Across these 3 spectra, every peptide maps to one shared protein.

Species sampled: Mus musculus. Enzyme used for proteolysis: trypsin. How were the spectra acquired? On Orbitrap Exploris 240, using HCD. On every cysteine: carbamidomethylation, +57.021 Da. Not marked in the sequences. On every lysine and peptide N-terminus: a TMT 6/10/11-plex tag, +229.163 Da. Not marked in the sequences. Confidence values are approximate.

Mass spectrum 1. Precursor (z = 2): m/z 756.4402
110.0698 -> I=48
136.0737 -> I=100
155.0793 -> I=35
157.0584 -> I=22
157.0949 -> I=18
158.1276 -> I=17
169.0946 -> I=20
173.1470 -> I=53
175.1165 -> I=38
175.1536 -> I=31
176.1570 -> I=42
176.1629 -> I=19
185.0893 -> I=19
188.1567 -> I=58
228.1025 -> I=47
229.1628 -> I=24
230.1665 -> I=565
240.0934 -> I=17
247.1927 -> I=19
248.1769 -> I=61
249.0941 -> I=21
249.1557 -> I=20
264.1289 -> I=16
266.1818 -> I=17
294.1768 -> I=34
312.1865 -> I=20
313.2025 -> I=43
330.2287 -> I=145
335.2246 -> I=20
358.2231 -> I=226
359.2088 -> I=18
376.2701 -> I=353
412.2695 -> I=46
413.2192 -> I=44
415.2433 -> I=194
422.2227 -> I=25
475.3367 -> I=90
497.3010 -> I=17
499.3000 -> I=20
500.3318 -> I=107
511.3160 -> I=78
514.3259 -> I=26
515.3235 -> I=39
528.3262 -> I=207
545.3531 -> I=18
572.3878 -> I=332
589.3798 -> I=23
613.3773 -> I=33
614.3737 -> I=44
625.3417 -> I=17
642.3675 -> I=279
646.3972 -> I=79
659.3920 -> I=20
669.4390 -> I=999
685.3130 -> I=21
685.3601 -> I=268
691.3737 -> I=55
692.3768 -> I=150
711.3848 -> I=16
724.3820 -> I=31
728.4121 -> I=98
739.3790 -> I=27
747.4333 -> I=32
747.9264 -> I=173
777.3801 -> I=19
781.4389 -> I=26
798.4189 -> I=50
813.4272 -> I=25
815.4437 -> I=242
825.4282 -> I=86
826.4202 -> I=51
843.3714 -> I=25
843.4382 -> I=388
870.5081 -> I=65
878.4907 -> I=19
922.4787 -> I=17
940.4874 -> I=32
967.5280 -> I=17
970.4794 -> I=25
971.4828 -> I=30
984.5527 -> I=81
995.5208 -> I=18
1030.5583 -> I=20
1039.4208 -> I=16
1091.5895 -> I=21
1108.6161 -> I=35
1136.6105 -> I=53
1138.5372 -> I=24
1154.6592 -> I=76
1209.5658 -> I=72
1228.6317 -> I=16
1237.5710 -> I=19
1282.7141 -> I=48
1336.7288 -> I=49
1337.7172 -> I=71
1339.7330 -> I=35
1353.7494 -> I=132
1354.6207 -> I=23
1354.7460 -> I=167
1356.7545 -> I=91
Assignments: 376.2701 is y1, 475.3367 is y2, 572.3878 is y3, 669.4390 is y4, 870.5081 is y6, 984.5527 is y7, 1154.6592 is y9, 358.2231 is b1, 415.2433 is b2, 528.3262 is b3, 642.3675 is b4, 843.4382 is b6, 940.4874 is b7, 1136.6105 is b9, 967.5280 is y7-NH3, 625.3417 is b4-NH3, 739.3790 is b5-NH3, 825.4282 is b6-H2O, 826.4202 is b6-NH3, 922.4787 is b7-H2O, 330.2287 is a1, 500.3318 is a3, 614.3737 is a4, 815.4437 is a6, 1108.6161 is a9, 747.4333 is precursor-H2O++, 747.9264 is precursor-NH3++, 157.0949 is int SP-CO, 185.0893 is int SP, 294.1768 is int PPV, 230.1665 is whole tag
Best match: QGLNNSPPVK
Posterior probability: 0.99
Other possibilities: none

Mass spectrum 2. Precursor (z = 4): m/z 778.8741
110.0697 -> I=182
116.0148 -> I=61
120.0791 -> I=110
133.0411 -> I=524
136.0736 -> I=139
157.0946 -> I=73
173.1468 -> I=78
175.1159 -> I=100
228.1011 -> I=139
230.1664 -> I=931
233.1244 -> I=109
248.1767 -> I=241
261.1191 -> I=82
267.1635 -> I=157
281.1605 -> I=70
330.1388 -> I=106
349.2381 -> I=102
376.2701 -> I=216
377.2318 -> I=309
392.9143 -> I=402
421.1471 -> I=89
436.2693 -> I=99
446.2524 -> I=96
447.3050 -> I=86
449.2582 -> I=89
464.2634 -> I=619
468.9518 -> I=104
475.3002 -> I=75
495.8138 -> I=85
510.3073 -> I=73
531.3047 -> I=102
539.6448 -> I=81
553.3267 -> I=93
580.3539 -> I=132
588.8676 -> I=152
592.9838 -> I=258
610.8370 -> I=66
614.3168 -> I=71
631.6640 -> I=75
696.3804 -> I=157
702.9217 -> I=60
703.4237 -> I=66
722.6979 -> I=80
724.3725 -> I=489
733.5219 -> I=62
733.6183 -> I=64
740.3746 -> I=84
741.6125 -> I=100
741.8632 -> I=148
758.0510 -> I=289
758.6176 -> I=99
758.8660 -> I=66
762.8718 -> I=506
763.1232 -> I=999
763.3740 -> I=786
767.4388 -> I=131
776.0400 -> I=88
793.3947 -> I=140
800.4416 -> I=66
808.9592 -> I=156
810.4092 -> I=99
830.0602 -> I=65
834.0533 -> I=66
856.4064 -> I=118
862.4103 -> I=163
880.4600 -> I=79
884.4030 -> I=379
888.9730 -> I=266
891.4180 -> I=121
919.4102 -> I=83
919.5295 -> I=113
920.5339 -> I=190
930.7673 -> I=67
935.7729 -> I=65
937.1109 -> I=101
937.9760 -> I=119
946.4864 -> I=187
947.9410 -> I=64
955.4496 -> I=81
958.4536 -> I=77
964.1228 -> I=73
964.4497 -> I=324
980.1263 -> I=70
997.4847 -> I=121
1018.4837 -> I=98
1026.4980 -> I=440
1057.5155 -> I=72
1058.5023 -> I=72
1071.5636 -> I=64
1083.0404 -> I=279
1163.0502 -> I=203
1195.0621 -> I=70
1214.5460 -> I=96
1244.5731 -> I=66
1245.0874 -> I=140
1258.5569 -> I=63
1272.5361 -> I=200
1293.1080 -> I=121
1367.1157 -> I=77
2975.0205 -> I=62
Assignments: 376.2701 is y1, 733.5219 is y2, 475.3002 is y4++, 588.8676 is y6++, 392.9143 is y6+++, 702.9217 is y8++, 468.9518 is y8+++, 767.4388 is y9++, 614.3168 is y11+++, 1058.5023 is y13++, 1195.0621 is y15++, 377.2318 is b1, 464.2634 is b2, 724.3725 is b4, 884.4030 is b5, 997.4847 is b6, 1272.5361 is b8, 580.3539 is y6-NH3++, 1026.4980 is y13-CH4SO++, 1163.0502 is y15-CH4SO++, 446.2524 is b2-H2O, 349.2381 is a1, 436.2693 is a2, 696.3804 is a4, 856.4064 is a5, 762.8718 is precursor-CH4SO++++, 421.1471 is int PYC, 120.0791 is imm(F), 133.0411 is imm(C(cam)), 136.0736 is imm(Y), 230.1664 is whole tag, 703.4237 is y8++ isotope, 763.1232 is precursor-CH4SO++++ isotope, 763.3740 is precursor-CH4SO++++ 2nd isotope
Best match: FSPYCLCDCM[Oxidation]ELDRASEKK
Posterior probability: 0.99
Other possibilities: none

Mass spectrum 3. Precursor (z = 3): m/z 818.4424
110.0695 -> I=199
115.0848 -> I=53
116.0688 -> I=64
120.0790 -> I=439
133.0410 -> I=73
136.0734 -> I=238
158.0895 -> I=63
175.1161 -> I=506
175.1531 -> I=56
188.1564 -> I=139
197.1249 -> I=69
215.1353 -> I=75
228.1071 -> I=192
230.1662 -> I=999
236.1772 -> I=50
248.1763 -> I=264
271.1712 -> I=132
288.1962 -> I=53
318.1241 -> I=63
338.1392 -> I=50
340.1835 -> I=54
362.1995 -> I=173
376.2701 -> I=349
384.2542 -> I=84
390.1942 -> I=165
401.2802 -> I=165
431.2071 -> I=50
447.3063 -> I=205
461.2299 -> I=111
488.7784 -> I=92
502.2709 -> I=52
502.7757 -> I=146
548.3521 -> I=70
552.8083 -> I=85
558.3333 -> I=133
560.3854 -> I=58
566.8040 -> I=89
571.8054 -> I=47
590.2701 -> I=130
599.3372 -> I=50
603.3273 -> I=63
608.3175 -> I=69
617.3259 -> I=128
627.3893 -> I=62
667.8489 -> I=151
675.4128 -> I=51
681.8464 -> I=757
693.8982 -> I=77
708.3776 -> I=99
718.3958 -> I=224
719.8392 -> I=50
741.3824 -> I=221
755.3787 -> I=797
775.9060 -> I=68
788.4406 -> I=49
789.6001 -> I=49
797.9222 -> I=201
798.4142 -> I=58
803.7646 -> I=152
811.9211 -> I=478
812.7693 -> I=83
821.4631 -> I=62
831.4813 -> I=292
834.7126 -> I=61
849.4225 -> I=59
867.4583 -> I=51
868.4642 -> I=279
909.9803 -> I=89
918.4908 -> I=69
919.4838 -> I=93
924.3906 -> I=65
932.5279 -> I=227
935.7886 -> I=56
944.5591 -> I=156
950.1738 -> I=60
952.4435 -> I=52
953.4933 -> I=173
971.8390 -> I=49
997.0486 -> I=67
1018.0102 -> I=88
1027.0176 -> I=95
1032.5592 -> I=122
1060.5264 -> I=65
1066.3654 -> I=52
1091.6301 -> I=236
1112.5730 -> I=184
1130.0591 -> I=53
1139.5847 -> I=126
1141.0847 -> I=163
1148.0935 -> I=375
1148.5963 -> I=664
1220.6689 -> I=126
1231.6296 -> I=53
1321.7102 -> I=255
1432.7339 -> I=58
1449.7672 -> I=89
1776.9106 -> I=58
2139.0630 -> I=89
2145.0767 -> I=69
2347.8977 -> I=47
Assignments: 175.1161 is y1, 288.1962 is y2, 401.2802 is y3, 718.3958 is y6, 831.4813 is y7, 944.5591 is y8, 1091.6301 is y9, 1220.6689 is y10, 1321.7102 is y11, 1449.7672 is y12, 932.5279 is y14++, 997.0486 is y15++, 1032.5592 is y16++, 390.1942 is b1, 461.2299 is b2, 590.2701 is b3, 502.7757 is b5++, 566.8040 is b6++, 617.3259 is b7++, 681.8464 is b8++, 755.3787 is b9++, 811.9211 is b10++, 868.4642 is b11++, 1027.0176 is b14++, 158.0895 is y1-NH3, 271.1712 is y2-NH3, 384.2542 is y3-NH3, 599.3372 is y5-H2O, 1432.7339 is y12-NH3, 608.3175 is b7-H2O++, 909.9803 is b12-H2O++, 953.4933 is b13-H2O++, 1018.0102 is b14-H2O++, 362.1995 is a1, 812.7693 is precursor-NH3+++, 197.1249 is int IT-H2O, 215.1353 is int IT, 318.1241 is int TSE, 431.2071 is int ITSE, 120.0790 is imm(F), 133.0410 is imm(C(cam)), 230.1662 is whole tag
Best match: CAEGKQTEFIITSEILR
Posterior probability: 0.99
Other possibilities: none

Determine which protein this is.
Tuberin (Tsc2, Q61037).